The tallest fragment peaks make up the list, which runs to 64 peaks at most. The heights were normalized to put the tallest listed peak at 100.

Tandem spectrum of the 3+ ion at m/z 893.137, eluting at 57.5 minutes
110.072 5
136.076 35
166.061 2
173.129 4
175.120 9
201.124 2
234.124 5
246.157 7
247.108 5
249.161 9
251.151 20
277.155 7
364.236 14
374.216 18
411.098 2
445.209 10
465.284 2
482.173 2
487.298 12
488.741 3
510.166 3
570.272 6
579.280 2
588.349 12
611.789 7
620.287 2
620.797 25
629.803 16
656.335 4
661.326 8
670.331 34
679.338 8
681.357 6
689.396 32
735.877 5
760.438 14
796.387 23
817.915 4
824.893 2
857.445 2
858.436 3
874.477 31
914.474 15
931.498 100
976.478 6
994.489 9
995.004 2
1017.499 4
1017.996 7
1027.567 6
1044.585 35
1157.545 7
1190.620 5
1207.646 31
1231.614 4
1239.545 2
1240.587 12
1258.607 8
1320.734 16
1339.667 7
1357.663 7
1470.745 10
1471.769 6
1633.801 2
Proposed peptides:
1. LHITSEDPTYTVLYLGNATTIQAR (99%)
Modifications: none
Formula: C119H189N31O39
Species: Homo sapiens
Neutral mass: 2676.389 Da
Order taken from the database: L1-H2, S5-E6, P8-T9
Peaks accounted for:
y(1) 175.120
y(2) 246.157
y(3) 374.216
y(4) 487.298
y(5) 588.349
y(6) 689.396
y(7) 760.438
y(8) 874.477
y(9) 931.498
y(10) 1044.585
y(11) 1207.646
y(12) 1320.734
b(2) 251.151
b(3) 364.236
b(4) 465.284
b(6) 681.357
b(7) 796.387
b(9) 994.489
b(10) 1157.545
b(10)^2+ 579.280
b(11) 1258.607
b(11)^2+ 629.803
b(12) 1357.663
b(12)^2+ 679.338
b(13) 1470.745
b(13)^2+ 735.877
b(14) 1633.801
b(18)^2+ 995.004
y(8)-NH3 857.445
y(9)-NH3 914.474
y(10)-NH3 1027.567
y(11)-NH3 1190.620
b(9)-H2O 976.478
b(9)-H2O^2+ 488.741
b(10)-H2O^2+ 570.272
b(11)-H2O 1240.587
b(11)-H2O^2+ 620.797
b(12)-H2O 1339.667
b(12)-H2O^2+ 670.331
int. TV-CO 173.129
int. TV 201.124
int. LY-CO 249.161
int. LY 277.155
immonium H 110.072
immonium Y 136.076

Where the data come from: The sample derives from Homo sapiens. Peptides were produced with trypsin as the protease. Peptides were fragmented with HCD.